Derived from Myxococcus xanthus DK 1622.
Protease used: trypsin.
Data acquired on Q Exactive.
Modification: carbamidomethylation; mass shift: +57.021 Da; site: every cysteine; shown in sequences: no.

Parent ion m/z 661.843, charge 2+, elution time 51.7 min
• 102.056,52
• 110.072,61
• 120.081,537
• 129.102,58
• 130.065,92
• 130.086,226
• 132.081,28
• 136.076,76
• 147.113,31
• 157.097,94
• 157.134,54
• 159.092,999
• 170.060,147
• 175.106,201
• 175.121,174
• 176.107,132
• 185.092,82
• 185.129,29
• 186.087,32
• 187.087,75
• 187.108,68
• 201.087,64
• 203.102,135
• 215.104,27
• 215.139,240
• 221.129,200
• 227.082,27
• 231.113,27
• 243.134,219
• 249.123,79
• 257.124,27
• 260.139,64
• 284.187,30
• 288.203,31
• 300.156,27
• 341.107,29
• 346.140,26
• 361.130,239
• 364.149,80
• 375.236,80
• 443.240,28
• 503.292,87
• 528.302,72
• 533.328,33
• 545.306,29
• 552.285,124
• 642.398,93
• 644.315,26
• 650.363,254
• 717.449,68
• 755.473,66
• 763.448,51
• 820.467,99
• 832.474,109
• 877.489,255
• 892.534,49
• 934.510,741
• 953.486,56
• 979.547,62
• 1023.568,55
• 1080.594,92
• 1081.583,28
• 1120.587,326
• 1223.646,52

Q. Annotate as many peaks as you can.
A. 175.121 -> y1; 288.203 -> y2; 375.236 -> y3; 503.292 -> y4; 650.363 -> y5; 763.448 -> y6; 820.467 -> y7; 877.489 -> y8; 934.510 -> y9; 1120.587 -> y10; 203.102 -> b2; 552.285 -> y10-NH3++; 185.092 -> b2-H2O; 175.106 -> a2; 120.081 -> imm F; 159.092 -> imm W

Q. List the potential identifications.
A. TTWGGGIFQSLR, probability 0.99

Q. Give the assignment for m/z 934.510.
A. The ion at m/z 934.510 is y9, corresponding to the last 9 residues (GGGIFQSLR), charge 1+.

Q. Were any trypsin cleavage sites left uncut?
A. No missed cleavages.